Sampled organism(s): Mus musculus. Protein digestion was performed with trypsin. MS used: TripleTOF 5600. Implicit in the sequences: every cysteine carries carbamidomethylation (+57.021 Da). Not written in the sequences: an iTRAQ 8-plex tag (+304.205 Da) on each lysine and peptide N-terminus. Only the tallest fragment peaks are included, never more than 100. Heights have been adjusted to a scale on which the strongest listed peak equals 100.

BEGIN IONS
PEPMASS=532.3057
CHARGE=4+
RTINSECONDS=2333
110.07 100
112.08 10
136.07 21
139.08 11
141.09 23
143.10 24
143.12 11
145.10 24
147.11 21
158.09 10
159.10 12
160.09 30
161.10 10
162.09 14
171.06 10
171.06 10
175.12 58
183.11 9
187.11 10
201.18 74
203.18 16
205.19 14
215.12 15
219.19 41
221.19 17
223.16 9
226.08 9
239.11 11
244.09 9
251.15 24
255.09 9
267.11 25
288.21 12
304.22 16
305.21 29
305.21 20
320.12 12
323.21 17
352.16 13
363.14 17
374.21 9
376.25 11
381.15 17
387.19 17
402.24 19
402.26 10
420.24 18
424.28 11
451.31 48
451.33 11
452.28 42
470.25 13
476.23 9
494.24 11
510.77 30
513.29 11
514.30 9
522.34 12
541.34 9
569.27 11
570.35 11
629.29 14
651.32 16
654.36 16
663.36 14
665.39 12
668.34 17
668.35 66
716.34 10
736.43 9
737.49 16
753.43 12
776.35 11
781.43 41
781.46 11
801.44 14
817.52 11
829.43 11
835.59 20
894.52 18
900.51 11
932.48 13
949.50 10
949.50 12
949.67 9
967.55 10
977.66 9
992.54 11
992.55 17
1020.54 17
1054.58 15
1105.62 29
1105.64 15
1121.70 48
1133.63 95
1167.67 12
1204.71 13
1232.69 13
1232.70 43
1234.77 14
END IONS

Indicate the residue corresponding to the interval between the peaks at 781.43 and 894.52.
The two peaks differ by 113.09; this matches leucine or isoleucine (L/I), residue mass 113.08.

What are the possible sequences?
* FPDREALVILHENIR, probability 0.99

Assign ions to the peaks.
immonium H	110.07
y_1	175.12
int HEN	381.15
y_3	402.24
b_1	452.28
int LHEN	494.24
b_6(2+)	510.77
int PDREA	569.27
y_5-NH3	651.32
y_5	668.35
y_6	781.43
y_7	894.52
b_5-NH3	932.48
b_5	949.50
b_14-H2O(2+)	967.55
a_6	992.54
b_6	1020.54
b_7	1133.63
a_8	1204.71
b_8	1232.70